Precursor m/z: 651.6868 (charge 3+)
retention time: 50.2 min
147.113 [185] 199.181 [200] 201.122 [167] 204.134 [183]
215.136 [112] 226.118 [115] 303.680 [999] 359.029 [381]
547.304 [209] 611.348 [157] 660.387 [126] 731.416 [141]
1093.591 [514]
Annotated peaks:
ion	m/z
y10	1093.591
y5	547.304
y1	147.113
y2	204.134
y4-NH3 2+	201.122
y11 2+	611.348
y7	731.416
y6	660.387
int(PQ)	226.118
int(TI)	215.136
Possible peptides: {"FDQEVIKPQHAIETIGK": 0.90}
Mods: none
Error: +0.9 ppm
Share of listed intensity explained: 55%
Bonds covered: 7 of 16
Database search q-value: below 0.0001
Taxon: Streptococcus mutans
Measured neutral mass: 1952.039 Da

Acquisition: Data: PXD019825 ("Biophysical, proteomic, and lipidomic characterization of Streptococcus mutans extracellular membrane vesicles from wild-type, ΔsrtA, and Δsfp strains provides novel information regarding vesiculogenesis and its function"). The material is from Streptococcus mutans serotype C. The sample: material: cytoplasmic membrane; medium: Terleckyj defined medium; genotype: wild type. Digestion of the proteins employed trypsin. Instrument | Q Exactive HF.